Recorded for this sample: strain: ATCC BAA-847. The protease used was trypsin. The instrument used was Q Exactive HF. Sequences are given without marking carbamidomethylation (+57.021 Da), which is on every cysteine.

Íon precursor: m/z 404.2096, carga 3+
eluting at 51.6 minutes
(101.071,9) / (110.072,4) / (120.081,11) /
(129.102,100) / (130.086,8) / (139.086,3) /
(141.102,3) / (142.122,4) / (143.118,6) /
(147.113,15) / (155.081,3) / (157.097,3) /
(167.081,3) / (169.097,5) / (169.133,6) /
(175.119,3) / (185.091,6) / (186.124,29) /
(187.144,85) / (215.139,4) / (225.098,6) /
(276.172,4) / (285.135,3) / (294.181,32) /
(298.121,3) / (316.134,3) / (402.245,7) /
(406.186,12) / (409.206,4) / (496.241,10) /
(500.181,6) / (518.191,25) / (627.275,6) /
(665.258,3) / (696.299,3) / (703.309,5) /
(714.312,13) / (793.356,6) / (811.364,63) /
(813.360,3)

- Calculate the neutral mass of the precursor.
  The neutral mass is 1209.607 Da, from (m/z − 1.00728) × 3.

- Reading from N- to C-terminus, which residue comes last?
  Lysine (K)

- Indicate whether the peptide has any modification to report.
  No, there is none to report.

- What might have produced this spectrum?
  TLGKPSMSDFK
Match confidence: firm

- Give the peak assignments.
  y1 +K = 147.113, y2 +F = 294.181, y3 +D = 409.206, y4 +S = 496.241, y5 +M = 627.275, y6 +S = 714.312, y7 +P = 811.364, y7++ = 406.186, b2 +TL = 215.139, y1-H2O = 129.102, y1-NH3 = 130.086, y2-H2O = 276.172, y6-H2O = 696.299, y7-H2O = 793.356, a2 = 187.144, PS-CO internal = 157.097, PS-H2O internal = 167.081, PS internal = 185.091, GK internal = 186.124, PSM-H2O internal = 298.121, PSM internal = 316.134, PSMSD internal = 518.191, PSMSDF internal = 665.258, immonium F = 120.081

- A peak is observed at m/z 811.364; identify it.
  m/z: 811.364 | Ion: y7 | Description: the last 7 residues (PSMSDFK), charge 1+